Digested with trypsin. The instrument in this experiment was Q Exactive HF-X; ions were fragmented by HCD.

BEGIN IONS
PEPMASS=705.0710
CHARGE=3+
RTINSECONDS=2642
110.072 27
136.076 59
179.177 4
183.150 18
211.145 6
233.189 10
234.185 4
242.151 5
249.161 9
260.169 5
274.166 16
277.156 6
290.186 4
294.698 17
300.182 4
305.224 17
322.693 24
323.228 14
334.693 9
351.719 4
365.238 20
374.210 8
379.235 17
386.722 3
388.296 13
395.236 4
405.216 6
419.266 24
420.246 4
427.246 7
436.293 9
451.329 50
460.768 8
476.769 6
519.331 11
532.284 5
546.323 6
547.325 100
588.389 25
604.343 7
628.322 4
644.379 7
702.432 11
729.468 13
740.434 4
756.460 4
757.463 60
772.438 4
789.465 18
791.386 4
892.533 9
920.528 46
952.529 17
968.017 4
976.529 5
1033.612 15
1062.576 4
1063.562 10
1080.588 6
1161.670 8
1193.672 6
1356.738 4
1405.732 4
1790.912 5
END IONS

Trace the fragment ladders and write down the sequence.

The 3+ precursor at m/z 705.0710 corresponds to a neutral mass of 2112.191 Da.

Series: y; read from: C-terminus; start: water plus a proton (19.018):
y1 451.329: +432.311 = K(+304.21)
y2 588.389: +137.060 = H
y3 702.432: +114.043 = N
y4 789.465: +87.033 = S
y5 952.529: +163.064 = Y
y6 1080.588: +128.059 = Q
y7 1193.672: +113.084 = L/I
y8 1356.738: +163.066 = Y
Between the last y ion and the whole peptide (MH+): 756.46 = a stretch that the mass alone does not identify

b series, N-terminal residue first, counted from a proton (1.007):
b1 419.266: +418.259 = N with the terminal +304.21
b2 547.325: +128.059 = Q
b3 644.379: +97.054 = P
b4 757.463: +113.084 = L/I
b5 920.528: +163.065 = Y
b6 1033.612: +113.084 = L/I
b7 1161.670: +128.058 = Q

The spectrum is assigned to (tmtpro)-NQPIYIQYSNHK(tmtpro), calculated mass 2112.161 Da. Caveat: nothing in these steps tells L from I.

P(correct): 0.99
Peak identities:
110.072 → Imm-H
136.076 → Imm-Y
183.150 → internal PI-CO
211.145 → internal PI
242.151 → internal IQ
249.161 → internal IY-CO
277.156 → internal IY
294.698 → y2 2+
351.719 → y3 2+
374.210 → internal PIY
386.722 → y4-NH3 2+
395.236 → y4 2+
405.216 → internal YIQ
419.266 → b1
451.329 → y1
476.769 → y5 2+
519.331 → a2
532.284 → y6-NH3 2+
547.325 → b2
588.389 → y2
644.379 → b3
702.432 → y3
729.468 → a4
740.434 → b4-NH3
757.463 → b4
772.438 → y4-NH3
789.465 → y4
892.533 → a5
920.528 → b5
952.529 → y5
1033.612 → b6
1062.576 → y6-H2O
1063.562 → y6-NH3
1080.588 → y6
1161.670 → b7
1193.672 → y7
1356.738 → y8